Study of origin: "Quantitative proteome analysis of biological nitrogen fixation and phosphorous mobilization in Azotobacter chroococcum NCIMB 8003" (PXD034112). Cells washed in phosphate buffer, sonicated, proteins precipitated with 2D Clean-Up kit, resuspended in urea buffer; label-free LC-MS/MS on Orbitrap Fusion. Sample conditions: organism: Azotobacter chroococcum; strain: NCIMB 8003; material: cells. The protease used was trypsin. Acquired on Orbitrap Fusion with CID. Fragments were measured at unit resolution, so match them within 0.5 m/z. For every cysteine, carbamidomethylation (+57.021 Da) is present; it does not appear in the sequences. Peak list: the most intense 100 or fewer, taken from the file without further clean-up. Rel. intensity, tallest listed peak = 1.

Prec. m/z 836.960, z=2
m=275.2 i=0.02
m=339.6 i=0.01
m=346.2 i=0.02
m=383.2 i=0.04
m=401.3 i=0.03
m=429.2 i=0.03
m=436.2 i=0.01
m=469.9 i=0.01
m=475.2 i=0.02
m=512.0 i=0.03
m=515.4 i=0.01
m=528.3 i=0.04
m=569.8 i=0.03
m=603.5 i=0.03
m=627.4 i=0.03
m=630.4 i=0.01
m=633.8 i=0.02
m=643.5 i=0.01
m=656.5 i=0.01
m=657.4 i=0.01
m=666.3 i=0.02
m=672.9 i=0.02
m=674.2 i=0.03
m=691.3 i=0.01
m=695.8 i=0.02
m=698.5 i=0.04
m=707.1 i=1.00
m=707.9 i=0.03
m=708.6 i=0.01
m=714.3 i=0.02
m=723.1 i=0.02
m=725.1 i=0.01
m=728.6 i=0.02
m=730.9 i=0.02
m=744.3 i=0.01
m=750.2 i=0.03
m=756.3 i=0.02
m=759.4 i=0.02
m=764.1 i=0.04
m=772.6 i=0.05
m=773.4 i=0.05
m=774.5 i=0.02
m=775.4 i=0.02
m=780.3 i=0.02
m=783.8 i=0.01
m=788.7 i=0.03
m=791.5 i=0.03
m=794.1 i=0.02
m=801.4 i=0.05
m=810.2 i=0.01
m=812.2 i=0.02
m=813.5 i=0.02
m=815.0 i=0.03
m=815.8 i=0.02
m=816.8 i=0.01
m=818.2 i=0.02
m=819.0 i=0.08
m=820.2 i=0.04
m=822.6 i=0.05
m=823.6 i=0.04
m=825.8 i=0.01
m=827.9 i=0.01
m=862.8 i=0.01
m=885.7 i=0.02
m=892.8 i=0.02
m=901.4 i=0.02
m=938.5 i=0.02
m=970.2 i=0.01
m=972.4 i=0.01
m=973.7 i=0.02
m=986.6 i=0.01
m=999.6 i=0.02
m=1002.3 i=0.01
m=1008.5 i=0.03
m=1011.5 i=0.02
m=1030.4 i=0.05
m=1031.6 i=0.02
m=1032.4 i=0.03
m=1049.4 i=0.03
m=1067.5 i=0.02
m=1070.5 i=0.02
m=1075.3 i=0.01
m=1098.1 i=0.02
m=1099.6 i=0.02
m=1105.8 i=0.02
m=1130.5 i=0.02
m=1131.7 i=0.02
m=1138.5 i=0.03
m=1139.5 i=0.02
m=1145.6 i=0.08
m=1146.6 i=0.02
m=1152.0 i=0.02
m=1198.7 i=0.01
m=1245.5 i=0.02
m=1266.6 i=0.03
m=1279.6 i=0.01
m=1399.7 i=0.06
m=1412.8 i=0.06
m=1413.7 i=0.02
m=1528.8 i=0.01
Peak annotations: [(275.2, "y2 +QK"), (346.2, "y3 +A"), (674.2, "y6 +AKE"), (901.4, "y8 +QV"), (1030.4, "y9 +E"), (1145.6, "y10 +D"), (1412.8, "y13 +PAV"), (707.1, "y13 2+"), (429.2, "b4"), (528.3, "b5 +V"), (772.6, "b7 +DE"), (999.6, "b9 +QV"), (1070.5, "b10 +A"), (401.3, "a4"), (1031.6, "y9 isotope"), (1146.6, "y10 isotope"), (1413.7, "y13 isotope")]
Top candidate: FLPAVDEQVAKEAQK, probability 0.99
Formula: C75H121N19O24; Monoisotopic mass: 1671.8832 Da; Bonds covered: 9 of 14; Stretches of unproven order: F1-L2, P3-A4, Q8-V9, K11-E12, Q14-K15